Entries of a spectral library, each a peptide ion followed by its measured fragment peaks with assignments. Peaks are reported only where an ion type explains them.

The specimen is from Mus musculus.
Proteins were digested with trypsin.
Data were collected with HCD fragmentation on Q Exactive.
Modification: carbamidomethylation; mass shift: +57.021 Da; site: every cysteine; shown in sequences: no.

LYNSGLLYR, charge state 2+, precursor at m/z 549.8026
86.097 ... 999 (imm L/I)
87.056 ... 36 (imm N)
136.075 ... 800 (imm Y)
175.118 ... 211 (y1)
249.159 ... 636 (a2)
277.153 ... 131 (b2)
278.112 ... 32 (int YN)
338.182 ... 59 (y2)
451.264 ... 71 (y3)
621.368 ... 153 (y5)
708.403 ... 238 (y6)
805.413 ... 61 (y7-NH3)
822.445 ... 665 (y7)
985.506 ... 197 (y8)
How sure: 99%

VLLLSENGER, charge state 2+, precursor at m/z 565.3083
84.045 ... 28 (imm E-H2O)
86.097 ... 999 (imm L/I)
102.055 ... 32 (imm E)
173.128 ... 133 (int LS-CO)
175.118 ... 77 (y1)
185.164 ... 320 (a2)
199.180 ... 417 (int LL-CO)
201.123 ... 43 (int LS)
213.159 ... 399 (b2)
227.175 ... 111 (int LL)
326.243 ... 110 (b3)
361.183 ... 46 (y3)
475.227 ... 36 (y4)
604.262 ... 45 (y5)
691.300 ... 288 (y6)
804.383 ... 221 (y7)
917.466 ... 208 (y8)
How sure: 90%